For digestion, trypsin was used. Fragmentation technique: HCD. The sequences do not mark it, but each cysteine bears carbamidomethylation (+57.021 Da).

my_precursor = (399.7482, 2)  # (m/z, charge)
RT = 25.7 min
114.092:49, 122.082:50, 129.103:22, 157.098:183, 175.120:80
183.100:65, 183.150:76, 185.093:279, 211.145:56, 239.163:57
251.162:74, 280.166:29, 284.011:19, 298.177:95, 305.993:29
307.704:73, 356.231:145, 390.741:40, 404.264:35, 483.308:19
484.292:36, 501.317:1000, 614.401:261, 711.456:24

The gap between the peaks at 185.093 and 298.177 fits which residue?
Gap 113.084: leucine or isoleucine (L/I), residue mass 113.084.

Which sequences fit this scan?
SPLPTKR
Match confidence: high, 99%

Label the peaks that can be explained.
mz,ion
175.120,y1
404.264,y3
501.317,y4
251.162,y4²⁺
614.401,y5
307.704,y5²⁺
711.456,y6
356.231,y6²⁺
185.093,b2
298.177,b3
483.308,y4-H2O
484.292,y4-NH3
280.166,b3-H2O
157.098,a2
390.741,precursor-H2O²⁺
183.150,internal PL-CO
211.145,internal PL